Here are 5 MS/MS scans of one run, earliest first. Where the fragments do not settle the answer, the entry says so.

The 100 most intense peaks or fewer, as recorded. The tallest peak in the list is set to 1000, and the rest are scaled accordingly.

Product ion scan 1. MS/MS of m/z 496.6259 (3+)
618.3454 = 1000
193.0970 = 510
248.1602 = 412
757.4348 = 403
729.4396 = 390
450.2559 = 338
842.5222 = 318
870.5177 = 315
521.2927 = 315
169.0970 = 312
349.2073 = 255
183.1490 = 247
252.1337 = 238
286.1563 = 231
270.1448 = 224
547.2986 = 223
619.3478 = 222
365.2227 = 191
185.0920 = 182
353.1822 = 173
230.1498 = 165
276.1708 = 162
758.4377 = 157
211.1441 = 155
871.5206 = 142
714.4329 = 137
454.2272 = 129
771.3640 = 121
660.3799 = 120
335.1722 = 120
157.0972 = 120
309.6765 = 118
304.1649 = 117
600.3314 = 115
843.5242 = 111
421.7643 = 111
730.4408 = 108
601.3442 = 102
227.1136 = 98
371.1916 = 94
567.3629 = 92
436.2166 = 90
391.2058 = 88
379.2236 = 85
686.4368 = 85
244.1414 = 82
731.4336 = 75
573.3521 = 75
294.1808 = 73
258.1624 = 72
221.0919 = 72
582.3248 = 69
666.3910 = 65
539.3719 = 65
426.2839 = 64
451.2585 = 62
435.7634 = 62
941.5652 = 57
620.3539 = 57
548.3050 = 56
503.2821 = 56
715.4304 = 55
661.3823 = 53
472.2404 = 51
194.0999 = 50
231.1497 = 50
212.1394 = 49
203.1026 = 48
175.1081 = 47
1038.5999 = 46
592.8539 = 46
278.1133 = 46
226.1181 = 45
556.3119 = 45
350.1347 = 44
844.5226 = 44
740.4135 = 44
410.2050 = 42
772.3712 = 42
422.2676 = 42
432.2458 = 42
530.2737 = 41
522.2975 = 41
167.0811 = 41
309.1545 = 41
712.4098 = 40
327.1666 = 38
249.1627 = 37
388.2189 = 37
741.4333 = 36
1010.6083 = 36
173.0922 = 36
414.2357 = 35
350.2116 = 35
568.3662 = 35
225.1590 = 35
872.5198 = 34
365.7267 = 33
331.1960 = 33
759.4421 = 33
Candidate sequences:
#1 (+27.99)-KFSRPLLPATTTK (confidence 85%)
#2 K(+27.99)FSRPLLPATTTK (confidence 5%)
The site of the modification is ambiguous.
PTMs: formylation on the N-terminus
Precursor mass error: +3.4 ppm
Protein: PH and SEC7 domain-containing protein 3 (Psd3, Q2PFD7)
Species: Mus musculus
Residues the ladder does not order: S3-R4, P5-L6, T12-K13
Assignments, taking the likeliest candidate: 248.16 y2, 349.21 y3, 175.11 y3++, 450.26 y4, 521.29 y5, 618.35 y6, 309.68 y6++, 731.43 y7, 941.57 y9, 592.85 y11++, 666.39 y12++, 157.10 b1, 304.16 b2, 547.30 b4, 757.43 b6, 379.22 b6++, 870.52 b7, 435.76 b7++, 1038.60 b9, 230.15 y2-H2O, 331.20 y3-H2O, 432.25 y4-H2O, 503.28 y5-H2O, 600.33 y6-H2O, 286.16 b2-H2O, 530.27 b4-NH3, 740.41 b6-NH3, 276.17 a2, 729.44 a6, 842.52 a7, 1010.61 a9, 169.10 int. PA, 173.09 int. AT, 183.15 int. PL-CO, 185.09 int. TT-H2O, 203.10 int. TT, 211.14 int. PL, 244.14 int. SR, 252.13 int. PAT-H2O, 270.14 int. PAT, 371.19 int. PATT, 391.21 int. FSR, 472.24 int. PATTT, 249.16 y2 13C, 350.21 y3 13C, 451.26 y4 13C, 522.30 y5 13C, 548.31 b4 13C, 619.35 y6 13C, 620.35 y6 13C2, 730.44 a6 13C, 758.44 b6 13C, 759.44 b6 13C2, 843.52 a7 13C, 844.52 a7 13C2, 871.52 b7 13C, 872.52 b7 13C2

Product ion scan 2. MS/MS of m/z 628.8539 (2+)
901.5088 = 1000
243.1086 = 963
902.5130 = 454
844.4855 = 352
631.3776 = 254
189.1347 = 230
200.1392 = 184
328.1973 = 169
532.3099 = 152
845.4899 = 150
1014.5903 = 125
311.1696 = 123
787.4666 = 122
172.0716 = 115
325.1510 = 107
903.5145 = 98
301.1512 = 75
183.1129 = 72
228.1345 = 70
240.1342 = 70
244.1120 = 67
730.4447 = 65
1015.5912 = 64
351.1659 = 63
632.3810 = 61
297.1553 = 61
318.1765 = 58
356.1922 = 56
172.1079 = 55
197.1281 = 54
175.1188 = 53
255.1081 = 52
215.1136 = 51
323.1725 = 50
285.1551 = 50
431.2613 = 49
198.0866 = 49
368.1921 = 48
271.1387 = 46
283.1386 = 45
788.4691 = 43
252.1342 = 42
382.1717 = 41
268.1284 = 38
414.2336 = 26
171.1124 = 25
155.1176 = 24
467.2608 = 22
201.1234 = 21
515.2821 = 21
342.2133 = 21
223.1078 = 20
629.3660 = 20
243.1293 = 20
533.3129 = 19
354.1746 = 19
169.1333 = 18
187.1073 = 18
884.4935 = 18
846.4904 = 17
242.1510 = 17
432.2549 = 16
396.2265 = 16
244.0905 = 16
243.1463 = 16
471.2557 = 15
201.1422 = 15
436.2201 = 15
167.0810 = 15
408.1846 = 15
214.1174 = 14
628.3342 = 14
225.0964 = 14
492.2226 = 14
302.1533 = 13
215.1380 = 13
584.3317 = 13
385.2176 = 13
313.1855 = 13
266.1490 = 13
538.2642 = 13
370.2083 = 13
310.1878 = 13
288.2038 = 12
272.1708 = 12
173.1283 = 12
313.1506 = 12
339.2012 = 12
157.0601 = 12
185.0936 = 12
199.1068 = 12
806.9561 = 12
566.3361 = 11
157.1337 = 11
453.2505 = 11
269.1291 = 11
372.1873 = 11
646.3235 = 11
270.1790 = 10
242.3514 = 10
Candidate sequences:
#1 AGNLGGGVVTIER(+14.02) (confidence 75%)
#2 AGNLGGGVVTIE(+14.02)R (confidence 15%)
The site of the modification is ambiguous.
Protein: Large ribosomal subunit protein eL22 (Rpl22, P67984)
Species: Mus musculus
Assignments, taking the likeliest candidate: 189.13 y1, 318.18 y2, 431.26 y3, 532.31 y4, 631.38 y5, 730.44 y6, 787.47 y7, 844.49 y8, 901.51 y9, 1014.59 y10, 243.11 b3, 356.19 b4, 172.11 y1-NH3, 301.15 y2-NH3, 414.23 y3-NH3, 515.28 y4-NH3, 584.33 y12-H2O++, 225.10 b3-H2O, 215.11 a3, 328.20 a4, 171.11 int. LG, 172.07 int. GN, 173.13 int. VT-CO, 183.11 int. VT-H2O, 197.13 int. TI-H2O, 200.14 int. NL-CO, 201.12 int. VT, 214.12 int. GGV, 215.14 int. TI, 228.13 int. NL, 271.14 int. GGGV, 285.16 int. GNL, 313.19 int. GGVV, 201.14 int. NL-CO 13C, 302.15 y2-NH3 13C, 533.31 y4 13C, 632.38 y5 13C, 788.47 y7 13C, 845.49 y8 13C, 846.49 y8 13C2, 902.51 y9 13C, 903.51 y9 13C2, 1015.59 y10 13C

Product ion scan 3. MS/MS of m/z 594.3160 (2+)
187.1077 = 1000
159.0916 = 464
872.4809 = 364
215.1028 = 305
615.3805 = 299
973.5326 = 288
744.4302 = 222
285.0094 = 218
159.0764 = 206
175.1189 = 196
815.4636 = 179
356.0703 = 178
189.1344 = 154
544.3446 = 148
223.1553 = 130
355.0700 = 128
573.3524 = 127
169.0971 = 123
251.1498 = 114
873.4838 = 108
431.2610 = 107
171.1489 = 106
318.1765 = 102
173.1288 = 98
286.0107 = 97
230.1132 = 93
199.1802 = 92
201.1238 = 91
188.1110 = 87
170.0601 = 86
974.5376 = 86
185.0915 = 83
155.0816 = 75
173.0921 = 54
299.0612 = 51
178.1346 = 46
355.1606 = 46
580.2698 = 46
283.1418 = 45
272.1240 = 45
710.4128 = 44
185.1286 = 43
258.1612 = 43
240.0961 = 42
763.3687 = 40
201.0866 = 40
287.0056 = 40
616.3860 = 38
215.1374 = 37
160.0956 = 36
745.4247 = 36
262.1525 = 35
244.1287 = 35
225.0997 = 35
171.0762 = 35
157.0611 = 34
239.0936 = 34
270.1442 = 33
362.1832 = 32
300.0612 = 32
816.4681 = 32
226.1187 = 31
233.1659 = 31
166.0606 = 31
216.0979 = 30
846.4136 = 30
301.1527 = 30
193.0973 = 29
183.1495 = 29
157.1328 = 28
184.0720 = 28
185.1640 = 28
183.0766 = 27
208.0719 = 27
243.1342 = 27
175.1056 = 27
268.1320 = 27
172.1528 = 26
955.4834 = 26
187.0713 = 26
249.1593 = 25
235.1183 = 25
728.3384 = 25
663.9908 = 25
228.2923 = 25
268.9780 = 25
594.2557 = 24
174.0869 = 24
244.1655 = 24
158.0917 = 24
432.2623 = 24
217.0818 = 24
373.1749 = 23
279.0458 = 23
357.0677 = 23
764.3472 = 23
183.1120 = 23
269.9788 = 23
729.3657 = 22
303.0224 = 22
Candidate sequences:
#1 DVTGAEALLE(+14.02)R (confidence 80%)
#2 DVTGAEALLER(+14.02) (confidence 10%)
The site of the modification is ambiguous.
Protein: Spectrin alpha chain, non-erythrocytic 1 (Sptan1, P16546)
Species: Mus musculus
Assignments, taking the likeliest candidate: 175.12 y1, 318.18 y2, 431.26 y3, 544.34 y4, 615.38 y5, 744.43 y6, 815.46 y7, 872.48 y8, 973.53 y9, 215.10 b2, 373.17 b4, 158.09 y1-NH3, 301.15 y2-NH3, 355.16 b4-H2O, 187.11 a2, 157.13 int. AL-CO, 159.08 int. TG, 173.09 int. AE-CO, 173.13 int. VT-CO, 183.08 int. AE-H2O, 183.11 int. VT-H2O, 185.13 int. AL, 201.09 int. AE, 201.12 int. VT, 230.11 int. TGA, 272.12 int. AEA, 188.11 a2 13C, 432.26 y3 13C, 616.39 y5 13C, 816.47 y7 13C, 873.48 y8 13C, 974.54 y9 13C

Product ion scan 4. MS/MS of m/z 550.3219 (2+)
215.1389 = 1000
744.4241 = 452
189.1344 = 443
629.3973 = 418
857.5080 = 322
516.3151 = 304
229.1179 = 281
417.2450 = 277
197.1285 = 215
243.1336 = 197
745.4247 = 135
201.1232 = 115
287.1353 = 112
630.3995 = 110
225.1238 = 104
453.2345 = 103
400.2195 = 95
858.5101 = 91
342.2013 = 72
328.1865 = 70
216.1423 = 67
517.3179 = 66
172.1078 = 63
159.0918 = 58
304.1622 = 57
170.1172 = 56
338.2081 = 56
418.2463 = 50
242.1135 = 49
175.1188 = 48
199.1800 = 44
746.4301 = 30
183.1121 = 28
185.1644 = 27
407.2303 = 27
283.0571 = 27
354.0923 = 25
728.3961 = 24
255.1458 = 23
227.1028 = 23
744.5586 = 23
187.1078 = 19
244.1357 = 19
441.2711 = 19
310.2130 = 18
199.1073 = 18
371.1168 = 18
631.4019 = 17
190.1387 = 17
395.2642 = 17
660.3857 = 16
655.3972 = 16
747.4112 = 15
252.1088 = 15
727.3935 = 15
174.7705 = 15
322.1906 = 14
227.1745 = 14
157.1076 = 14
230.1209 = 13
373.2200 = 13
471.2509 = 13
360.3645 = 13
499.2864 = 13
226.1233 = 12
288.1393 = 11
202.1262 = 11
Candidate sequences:
#1 EIIDLVLDR(+14.02) (confidence 55%)
#2 EIIDLVLD(+14.02)R (confidence 30%)
The site of the modification is ambiguous.
Assignments, taking the likeliest candidate: 189.13 y1, 304.16 y2, 417.25 y3, 516.32 y4, 629.40 y5, 744.42 y6, 857.51 y7, 243.13 b2, 172.11 y1-NH3, 287.14 y2-NH3, 400.22 y3-NH3, 499.29 y4-NH3, 727.39 y6-NH3, 225.12 b2-H2O, 338.21 b3-H2O, 453.23 b4-H2O, 215.14 a2, 199.18 int. II-CO, 201.12 int. ID-CO, 227.17 int. II, 229.12 int. ID, 328.19 int. DLV, 342.20 int. IID, 441.27 int. IDLV, 190.14 y1 13C, 202.13 int. ID-CO 13C, 216.14 a2 13C, 230.12 int. ID 13C, 244.14 b2 13C, 288.14 y2-NH3 13C, 418.25 y3 13C, 517.32 y4 13C, 630.40 y5 13C, 631.40 y5 13C2, 745.42 y6 13C, 746.43 y6 13C2, 858.51 y7 13C

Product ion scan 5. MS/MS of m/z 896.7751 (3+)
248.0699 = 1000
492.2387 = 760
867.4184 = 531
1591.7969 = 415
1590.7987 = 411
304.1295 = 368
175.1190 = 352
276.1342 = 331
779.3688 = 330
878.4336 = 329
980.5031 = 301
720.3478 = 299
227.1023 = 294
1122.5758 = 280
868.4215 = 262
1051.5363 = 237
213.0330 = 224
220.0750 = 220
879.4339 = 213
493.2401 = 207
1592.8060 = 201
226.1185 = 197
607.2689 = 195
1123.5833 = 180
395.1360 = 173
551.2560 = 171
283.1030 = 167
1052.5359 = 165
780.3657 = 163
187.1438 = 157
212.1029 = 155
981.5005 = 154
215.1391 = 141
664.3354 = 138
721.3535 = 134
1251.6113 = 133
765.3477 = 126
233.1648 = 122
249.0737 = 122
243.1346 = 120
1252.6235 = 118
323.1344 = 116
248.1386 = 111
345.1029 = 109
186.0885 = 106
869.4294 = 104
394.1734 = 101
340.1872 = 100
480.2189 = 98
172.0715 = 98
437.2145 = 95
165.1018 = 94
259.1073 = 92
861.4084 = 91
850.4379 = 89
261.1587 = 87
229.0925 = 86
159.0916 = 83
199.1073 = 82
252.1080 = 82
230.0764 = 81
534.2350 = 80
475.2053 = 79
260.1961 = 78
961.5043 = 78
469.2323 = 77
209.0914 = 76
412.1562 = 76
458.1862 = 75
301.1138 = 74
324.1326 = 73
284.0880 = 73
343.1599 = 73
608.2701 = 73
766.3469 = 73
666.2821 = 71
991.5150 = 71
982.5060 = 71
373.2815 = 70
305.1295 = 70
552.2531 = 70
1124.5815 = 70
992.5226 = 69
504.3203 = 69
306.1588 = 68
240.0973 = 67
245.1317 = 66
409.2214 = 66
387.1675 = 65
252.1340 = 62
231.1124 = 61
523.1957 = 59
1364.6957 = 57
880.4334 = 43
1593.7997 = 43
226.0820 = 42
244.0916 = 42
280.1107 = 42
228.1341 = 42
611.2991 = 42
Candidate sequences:
#1 SC(+57.02)FQFANNKPEIEAALFLDWMR via the M+1 peak (confidence 80%)
#2 SC(+57.02)FQFAN(+0.98)NKPEIEAALFLDWMR (confidence 5%)
Either deamidation, or the instrument picked a heavier isotope.
Protein: Dystrophin (Dmd, P11531)
Species: Mus musculus
Assignments, taking the likeliest candidate: 175.12 y1, 306.16 y2, 492.24 y3, 607.27 y4, 720.35 y5, 867.42 y6, 980.50 y7, 1051.54 y8, 1122.58 y9, 1251.61 y10, 1364.70 y11, 1590.80 y13, 248.07 b2, 395.14 b3, 523.20 b4, 220.08 a2, 186.09 int. AN, 199.11 int. PE-CO, 209.09 int. PE-H2O, 215.14 int. EI-CO, 227.10 int. PE, 229.09 int. NN, 233.16 int. LF-CO, 243.13 int. EI, 248.14 int. FQ-CO, 261.16 int. LF, 276.13 int. FQ, 340.19 int. PEI, 469.23 int. PEIE, 611.30 int. PEIEAA, 159.09 immonium W, 249.07 b2 13C, 493.24 y3 13C, 608.27 y4 13C, 721.35 y5 13C, 868.42 y6 13C, 869.43 y6 13C2, 981.50 y7 13C, 982.51 y7 13C2, 1052.54 y8 13C, 1123.58 y9 13C, 1124.58 y9 13C2, 1252.62 y10 13C, 1591.80 y13 13C, 1592.81 y13 13C2, 1593.80 y13 13C3

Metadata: The sample was obtained from Mus musculus. Anti-HA immunoprecipitation of Dp71 complexes from adult mouse brain tissue; LC-MS/MS on a Q Exactive. Protein cleavage by trypsin. Mass spectrometer: Q Exactive. Fragmentation method: HCD.